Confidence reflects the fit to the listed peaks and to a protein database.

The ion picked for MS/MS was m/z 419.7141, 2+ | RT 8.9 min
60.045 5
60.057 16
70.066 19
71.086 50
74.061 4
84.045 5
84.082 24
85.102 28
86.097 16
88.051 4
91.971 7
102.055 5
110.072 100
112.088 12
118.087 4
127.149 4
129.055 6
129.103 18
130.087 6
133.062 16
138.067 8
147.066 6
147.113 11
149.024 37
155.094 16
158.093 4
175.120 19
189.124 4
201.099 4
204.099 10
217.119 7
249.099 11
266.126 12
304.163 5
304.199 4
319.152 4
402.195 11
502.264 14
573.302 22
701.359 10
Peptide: HQAPTER
Confidence: 0.99
Molecular formula: C34H55N13O12; Precursor mass error: +5.2 ppm; Protein: Histone acetyltransferase KAT7 (KAT7, O95251); Protein positions: 250-256; Organism: Homo sapiens; Precursor neutral mass: 837.414 Da; Residues whose order the peaks leave open: P4-T5
Peak identities:
70.07 → imm P
74.06 → imm T
84.05 → imm E-H2O
102.06 → imm E
110.07 → imm H
112.09 → imm R-NH3
158.09 → y1-NH3+
175.12 → y1+
249.10 → b2-NH3+
266.13 → b2+
304.16 → y2+
319.15 → b3-H2O+
502.26 → y4+
573.30 → y5+
701.36 → y6+

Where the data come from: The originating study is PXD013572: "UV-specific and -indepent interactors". organism=Homo sapiens. Sample details: strain: U2OS Flp-In/T-REx; material: cells, chromatin-enriched fraction; treatment: UV-C irradiation; dose: 20 J/m2; time: 1 h after UV; medium: DMEM with 10% fetal bovine serum. Proteolytic enzyme: trypsin. Run on Q Exactive, fragmented with HCD.